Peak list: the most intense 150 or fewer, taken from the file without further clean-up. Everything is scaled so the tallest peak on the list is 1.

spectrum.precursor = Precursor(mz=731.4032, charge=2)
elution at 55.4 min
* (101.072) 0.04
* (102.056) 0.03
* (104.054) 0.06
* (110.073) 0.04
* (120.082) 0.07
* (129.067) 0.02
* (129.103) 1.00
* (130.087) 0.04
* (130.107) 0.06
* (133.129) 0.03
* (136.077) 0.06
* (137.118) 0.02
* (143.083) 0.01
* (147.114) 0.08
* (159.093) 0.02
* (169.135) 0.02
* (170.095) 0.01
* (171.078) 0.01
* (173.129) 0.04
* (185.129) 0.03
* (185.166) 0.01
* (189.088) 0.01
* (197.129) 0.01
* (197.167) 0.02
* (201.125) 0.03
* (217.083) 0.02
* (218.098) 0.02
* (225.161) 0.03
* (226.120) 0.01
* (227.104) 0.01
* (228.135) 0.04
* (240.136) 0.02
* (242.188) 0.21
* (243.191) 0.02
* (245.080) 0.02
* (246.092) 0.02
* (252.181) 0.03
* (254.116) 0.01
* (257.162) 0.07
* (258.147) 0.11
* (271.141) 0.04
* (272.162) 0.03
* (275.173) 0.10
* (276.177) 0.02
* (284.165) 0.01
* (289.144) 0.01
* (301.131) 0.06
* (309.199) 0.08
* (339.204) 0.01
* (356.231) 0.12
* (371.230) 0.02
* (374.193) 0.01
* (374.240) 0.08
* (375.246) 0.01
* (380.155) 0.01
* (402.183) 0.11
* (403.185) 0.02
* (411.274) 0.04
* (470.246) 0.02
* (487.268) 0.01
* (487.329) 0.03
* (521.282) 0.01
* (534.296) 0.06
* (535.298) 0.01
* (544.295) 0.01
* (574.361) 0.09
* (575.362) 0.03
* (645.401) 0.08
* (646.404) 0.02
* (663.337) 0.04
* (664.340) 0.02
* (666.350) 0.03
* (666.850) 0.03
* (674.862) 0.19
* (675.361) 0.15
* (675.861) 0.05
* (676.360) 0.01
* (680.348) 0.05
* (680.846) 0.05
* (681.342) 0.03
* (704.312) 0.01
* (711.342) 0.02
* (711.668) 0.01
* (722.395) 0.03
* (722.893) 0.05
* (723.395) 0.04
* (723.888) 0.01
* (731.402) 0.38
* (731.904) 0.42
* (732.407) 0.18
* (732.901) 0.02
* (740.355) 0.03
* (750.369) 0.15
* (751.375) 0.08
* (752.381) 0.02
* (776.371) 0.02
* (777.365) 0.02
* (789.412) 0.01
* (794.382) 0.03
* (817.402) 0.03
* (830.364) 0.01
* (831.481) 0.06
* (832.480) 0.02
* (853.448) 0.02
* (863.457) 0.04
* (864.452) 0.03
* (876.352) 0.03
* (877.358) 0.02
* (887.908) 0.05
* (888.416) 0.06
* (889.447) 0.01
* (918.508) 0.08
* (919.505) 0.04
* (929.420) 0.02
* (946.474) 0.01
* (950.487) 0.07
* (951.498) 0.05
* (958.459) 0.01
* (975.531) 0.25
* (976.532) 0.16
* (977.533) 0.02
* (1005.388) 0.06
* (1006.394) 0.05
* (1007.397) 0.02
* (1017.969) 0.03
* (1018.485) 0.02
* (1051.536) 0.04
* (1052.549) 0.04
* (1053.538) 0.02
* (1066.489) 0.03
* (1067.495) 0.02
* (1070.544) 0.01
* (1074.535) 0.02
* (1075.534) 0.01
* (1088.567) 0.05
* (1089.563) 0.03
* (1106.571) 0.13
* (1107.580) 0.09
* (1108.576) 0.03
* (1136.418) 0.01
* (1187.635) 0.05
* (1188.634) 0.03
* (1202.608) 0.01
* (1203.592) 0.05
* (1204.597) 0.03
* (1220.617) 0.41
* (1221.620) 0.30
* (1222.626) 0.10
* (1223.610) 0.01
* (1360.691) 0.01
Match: IKNMGSWASLVQK
How sure: 99%
Could also be: none
Mods: none | Chemical formula: C65H108N18O18S | Calculated monoisotopic mass: 1460.7810 Da | Precursor error: +7.4 ppm | Cleavages seen: 12 of 12 | Protein match: Bromodomain-containing protein 4 (BRD4, O60885) | Species: Homo sapiens | Neutral mass: 1460.792 Da | Order taken from the database: none
Explained peaks: 147.114 (y1), 275.173 (y2), 374.240 (y3), 487.329 (y4), 574.361 (y5), 645.401 (y6), 831.481 (y7), 918.508 (y8), 975.531 (y9), 1106.571 (y10), 1220.617 (y11), 674.862 (y12(2+)), 242.188 (b2), 356.231 (b3), 487.268 (b4), 544.295 (b5), 817.402 (b7), 1088.567 (b10), 1187.635 (b11), 129.103 (y1-18), 130.087 (y1-17), 257.162 (y2-18), 258.147 (y2-17), 1202.608 (y11-18), 1203.592 (y11-17), 666.350 (y12-17(2+)), 225.161 (b2-17), 339.204 (b3-17), 470.246 (b4-17), 958.459 (b9-17), 1070.544 (b10-18), 789.412 (a7), 722.395 (p-18(2+)), 722.893 (p-17(2+)), 731.402 (p(2+)), 173.129 (int. SL-28), 201.125 (int. SL), 218.098 (int. NM-28), 228.135 (int. VQ), 246.092 (int. NM), 272.162 (int. ASL), 371.230 (int. ASLV), 402.183 (int. GSWA), 101.072 (imm Q), 104.054 (imm M), 159.093 (imm W), 130.107 (y1-18 13C), 243.191 (b2 13C), 276.177 (y2 13C), 375.246 (y3 13C), 403.185 (int. GSWA 13C), 575.362 (y5 13C), 646.404 (y6 13C), 666.850 (y12-17(2+) 13C), 675.361 (y12(2+) 13C), 675.861 (y12(2+) 13C2), 676.360 (y12(2+) 13C3), 723.395 (p-17(2+) 13C), 731.904 (p(2+) 13C), 732.407 (p(2+) 13C2), 832.480 (y7 13C), 919.505 (y8 13C), 976.532 (y9 13C), 977.533 (y9 13C2), 1089.563 (b10 13C), 1107.580 (y10 13C), 1108.576 (y10 13C2), 1188.634 (b11 13C), 1204.597 (y11-17 13C), 1221.620 (y11 13C), 1222.626 (y11 13C2)

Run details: The biological source of the sample is Homo sapiens. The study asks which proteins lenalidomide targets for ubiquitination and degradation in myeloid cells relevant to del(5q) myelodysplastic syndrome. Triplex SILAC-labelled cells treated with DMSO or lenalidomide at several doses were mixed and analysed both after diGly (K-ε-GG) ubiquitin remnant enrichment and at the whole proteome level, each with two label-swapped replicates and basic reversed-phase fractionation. Cleavage enzyme: trypsin. Fragmentation was done with HCD.